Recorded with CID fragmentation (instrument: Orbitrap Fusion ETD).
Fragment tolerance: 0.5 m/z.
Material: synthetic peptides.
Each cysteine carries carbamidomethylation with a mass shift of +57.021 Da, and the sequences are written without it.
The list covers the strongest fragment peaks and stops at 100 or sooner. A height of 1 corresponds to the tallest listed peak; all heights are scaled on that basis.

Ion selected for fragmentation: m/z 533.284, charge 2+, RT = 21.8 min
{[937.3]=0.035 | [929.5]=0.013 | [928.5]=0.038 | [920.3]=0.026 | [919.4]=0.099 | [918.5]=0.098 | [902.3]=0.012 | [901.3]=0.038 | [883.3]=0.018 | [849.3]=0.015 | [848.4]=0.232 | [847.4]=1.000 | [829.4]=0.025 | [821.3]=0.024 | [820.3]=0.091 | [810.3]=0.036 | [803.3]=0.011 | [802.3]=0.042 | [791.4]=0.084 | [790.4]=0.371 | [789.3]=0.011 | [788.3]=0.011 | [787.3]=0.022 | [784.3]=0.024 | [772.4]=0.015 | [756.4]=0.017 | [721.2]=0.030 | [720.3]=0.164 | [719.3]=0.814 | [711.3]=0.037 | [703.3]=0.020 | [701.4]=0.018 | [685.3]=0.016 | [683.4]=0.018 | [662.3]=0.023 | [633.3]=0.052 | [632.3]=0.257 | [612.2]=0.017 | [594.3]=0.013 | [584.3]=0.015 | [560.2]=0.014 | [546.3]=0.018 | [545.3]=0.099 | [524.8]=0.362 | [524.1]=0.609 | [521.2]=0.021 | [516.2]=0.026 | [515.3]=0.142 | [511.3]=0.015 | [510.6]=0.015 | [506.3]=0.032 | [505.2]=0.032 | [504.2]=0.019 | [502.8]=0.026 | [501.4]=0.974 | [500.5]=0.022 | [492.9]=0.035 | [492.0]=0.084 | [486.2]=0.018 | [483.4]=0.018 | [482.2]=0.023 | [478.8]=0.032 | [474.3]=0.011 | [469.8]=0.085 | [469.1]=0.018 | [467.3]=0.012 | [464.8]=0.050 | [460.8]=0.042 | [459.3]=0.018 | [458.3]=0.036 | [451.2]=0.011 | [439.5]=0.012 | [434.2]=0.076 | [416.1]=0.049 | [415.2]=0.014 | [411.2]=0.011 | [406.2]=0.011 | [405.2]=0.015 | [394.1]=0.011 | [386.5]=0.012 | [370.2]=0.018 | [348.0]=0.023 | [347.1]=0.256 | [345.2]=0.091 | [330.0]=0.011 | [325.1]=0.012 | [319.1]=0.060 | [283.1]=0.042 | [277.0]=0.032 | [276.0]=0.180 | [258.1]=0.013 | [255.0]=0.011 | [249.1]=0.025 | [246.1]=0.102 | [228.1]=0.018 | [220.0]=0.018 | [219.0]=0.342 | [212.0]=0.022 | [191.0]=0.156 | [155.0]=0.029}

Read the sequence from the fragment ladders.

Precursor neutral mass is 1064.553 Da (m/z 533.284, charge state 2+).

Reading the y ions from the C-terminus, with water plus a proton (19.018) as the start:
y2 246.1: +227.1 = a gap that may be A + R, or K/Q + V, or L/I + N (this step gives no order)
y3 345.2: +99.1 = V
y4 458.3: +113.1 = L/I
y5 545.3: +87.0 = S
y6 632.3: +87.0 = S
y7 719.3: +87.0 = S
y8 790.4: +71.1 = A
y9 847.4: +57.0 = G
y10 918.5: +71.1 = A
Taking the last y ion from MH+ leaves 147.1 = a mass that would fit F, or M(+15.99)

b ions in order from the N-terminus, measured from a proton (1.007):
b2 219.0: +218.0 = a gap that may be A + F, or A + M(+15.99), or M + S (this step gives no order)
b3 276.0: +57.0 = G
b4 347.1: +71.1 = A
b5 434.2: +87.1 = S
b6 521.2: +87.0 = S
b8 721.2: +200.0 = a gap that may be A + E, or L/I + S, or T + V (this step gives no order)
b9 820.3: +99.1 = V
b10 919.4: +99.1 = V
Gap from the last b ion to MH+ - H2O: 128.2 = K/Q

That gives [147.1]AGASSSLVV(K/Q); these steps do not settle the rest. Leu and Ile weigh the same, so both are written L.

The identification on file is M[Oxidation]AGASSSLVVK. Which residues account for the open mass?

The gap of 147.1 is M[Oxidation], calculated 147.035.
The whole peptide comes to 1064.554 Da, against 1064.553 measured.

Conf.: 99%
Assignments: 191.0 is a(2); 219.0 is b(2); 246.1 is y(2); 276.0 is b(3); 319.1 is a(4); 345.2 is y(3); 347.1 is b(4); 416.1 is b(5)-H2O; 434.2 is b(5); 458.3 is y(4); 521.2 is b(6); 524.1 is p-H2O^2; 545.3 is y(5); 546.3 is y(5) M+1; 632.3 is y(6); 633.3 is y(6) M+1; 719.3 is y(7); 720.3 is y(7) M+1; 721.2 is b(8); 790.4 is y(8); 791.4 is y(8) M+1; 802.3 is b(9)-H2O; 803.3 is b(9)-H2O M+1; 820.3 is b(9); 821.3 is b(9) M+1; 829.4 is y(9)-H2O; 847.4 is y(9); 848.4 is y(9) M+1; 918.5 is y(10); 919.4 is b(10); 920.3 is b(10) M+1